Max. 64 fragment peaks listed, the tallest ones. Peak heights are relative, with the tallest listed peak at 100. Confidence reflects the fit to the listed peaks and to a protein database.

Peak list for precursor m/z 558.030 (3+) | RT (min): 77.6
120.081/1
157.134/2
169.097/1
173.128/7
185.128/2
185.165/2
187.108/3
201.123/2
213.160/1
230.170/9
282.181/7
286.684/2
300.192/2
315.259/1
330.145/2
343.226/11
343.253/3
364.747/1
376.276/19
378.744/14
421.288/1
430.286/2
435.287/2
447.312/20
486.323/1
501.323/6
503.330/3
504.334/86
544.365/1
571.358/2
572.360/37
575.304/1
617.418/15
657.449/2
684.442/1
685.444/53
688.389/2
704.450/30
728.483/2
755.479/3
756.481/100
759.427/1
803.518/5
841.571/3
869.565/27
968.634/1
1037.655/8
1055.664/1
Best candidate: [+229.1629]-ISAALALVSLGAK[+229.1629]
Probability correct: 80%
Other contenders: [+229.1629]-ISAALAIVSLGAK[+229.1629] [20%]
I/L variants: identical fragment masses.
Measured neutral mass: 1671.068 Da
Peak assignments (best match): [(756.48, "b6"), (504.33, "y3"), (685.44, "b5"), (572.36, "b4"), (704.45, "y5"), (869.57, "b7"), (447.31, "y2"), (376.28, "y1"), (617.42, "y4"), (230.17, "whole tag"), (1037.66, "b9-H2O"), (173.13, "internal SL-CO"), (282.18, "internal LVS-H2O"), (501.32, "b3"), (803.52, "y6"), (187.11, "internal VS"), (343.25, "b1"), (841.57, "a7"), (157.13, "internal AL-CO"), (185.17, "internal LV-CO"), (657.45, "a5"), (185.13, "internal AL"), (728.48, "a6"), (201.12, "internal SL"), (430.29, "b2"), (300.19, "internal LVS"), (968.63, "b8"), (213.16, "internal LV"), (315.26, "a1"), (169.10, "internal VS-H2O"), (1055.66, "b9"), (486.32, "y3-H2O"), (544.37, "a4")]

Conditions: Taxonomy: Mus musculus. Sample details: strain: C57BL/6N; sex: male and female mixed in TMT set. Protease used: trypsin. Instrument used: Orbitrap Exploris 240. Fragmentation used: HCD.